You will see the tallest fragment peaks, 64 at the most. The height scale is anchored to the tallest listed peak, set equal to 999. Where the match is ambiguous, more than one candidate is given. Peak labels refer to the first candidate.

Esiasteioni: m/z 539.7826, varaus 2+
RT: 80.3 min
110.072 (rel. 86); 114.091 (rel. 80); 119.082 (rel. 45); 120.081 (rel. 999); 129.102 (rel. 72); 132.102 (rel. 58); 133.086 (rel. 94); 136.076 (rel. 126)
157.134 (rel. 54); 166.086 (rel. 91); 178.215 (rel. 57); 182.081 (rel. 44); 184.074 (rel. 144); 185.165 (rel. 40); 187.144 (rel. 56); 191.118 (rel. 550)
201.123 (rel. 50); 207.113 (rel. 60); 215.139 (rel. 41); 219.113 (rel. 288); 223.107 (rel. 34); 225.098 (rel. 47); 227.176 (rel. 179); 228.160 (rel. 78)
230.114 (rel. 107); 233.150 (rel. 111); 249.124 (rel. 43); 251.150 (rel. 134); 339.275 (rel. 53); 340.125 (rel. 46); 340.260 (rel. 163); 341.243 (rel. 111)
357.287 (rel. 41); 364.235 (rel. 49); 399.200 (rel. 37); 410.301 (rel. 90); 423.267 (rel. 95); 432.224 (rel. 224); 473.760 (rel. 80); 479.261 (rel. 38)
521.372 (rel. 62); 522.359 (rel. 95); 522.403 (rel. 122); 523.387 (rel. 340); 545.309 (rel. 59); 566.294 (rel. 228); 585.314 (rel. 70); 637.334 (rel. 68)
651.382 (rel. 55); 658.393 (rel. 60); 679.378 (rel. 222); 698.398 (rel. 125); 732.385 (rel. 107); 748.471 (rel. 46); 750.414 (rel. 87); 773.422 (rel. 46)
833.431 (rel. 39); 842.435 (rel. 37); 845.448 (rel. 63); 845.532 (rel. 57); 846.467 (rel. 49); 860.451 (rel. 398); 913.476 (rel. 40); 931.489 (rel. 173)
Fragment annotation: Imm-H (110.07), Imm-F (120.08), Imm-Y (136.08), y(1) (182.08), a(2) (191.12), b(2) (219.11), internal LL (227.18), internal LH (251.15), internal LLH (364.24), y(3) (432.22), internal DLLH (479.26), y(4) (545.31), y(5) (658.39), y(6) (773.42), y(7)-H2O (842.44), y(7) (860.45), y(8)-H2O (913.48), y(8) (931.49)
Sequence: FASDLLHLY (0.99)
Theoretical neutral mass: 1077.5495 Da | Precursor error: +1.1 ppm | Share of listed intensity explained: 47% | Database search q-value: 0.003 | Protein match: Monocarboxylate transporter 11 (SLC16A11, Q8NCK7) | Organism: Homo sapiens | Observed mass: 1077.551 Da

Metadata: organism=Homo sapiens. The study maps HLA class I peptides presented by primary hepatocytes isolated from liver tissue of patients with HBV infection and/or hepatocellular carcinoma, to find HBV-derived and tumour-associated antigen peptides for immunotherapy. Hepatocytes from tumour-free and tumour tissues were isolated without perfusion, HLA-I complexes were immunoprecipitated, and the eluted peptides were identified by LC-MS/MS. A protease was not used on the sample before the peptides were measured. Instrument: Orbitrap Fusion Lumos, HCD.